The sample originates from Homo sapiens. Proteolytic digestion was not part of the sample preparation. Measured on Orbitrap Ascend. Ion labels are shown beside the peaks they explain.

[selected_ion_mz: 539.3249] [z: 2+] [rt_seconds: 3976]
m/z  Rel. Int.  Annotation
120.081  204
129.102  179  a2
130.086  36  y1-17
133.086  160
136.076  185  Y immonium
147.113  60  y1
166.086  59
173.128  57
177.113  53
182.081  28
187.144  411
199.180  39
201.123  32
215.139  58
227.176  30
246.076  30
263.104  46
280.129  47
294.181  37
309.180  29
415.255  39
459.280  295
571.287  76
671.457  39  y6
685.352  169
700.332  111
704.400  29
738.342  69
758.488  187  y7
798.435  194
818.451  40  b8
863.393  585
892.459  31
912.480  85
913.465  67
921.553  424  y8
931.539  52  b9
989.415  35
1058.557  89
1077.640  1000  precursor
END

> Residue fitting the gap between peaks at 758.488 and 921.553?
The match is tyrosine (Y): gap 163.065, residue mass 163.063.

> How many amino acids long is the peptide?
It contains 10 residues.

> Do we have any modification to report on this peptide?
None.

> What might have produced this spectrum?
1) GVYSALRALK	99%

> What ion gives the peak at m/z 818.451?
The annotation at m/z 818.451 is b8, which stands for the first 8 residues (GVYSALRA), charge 1+.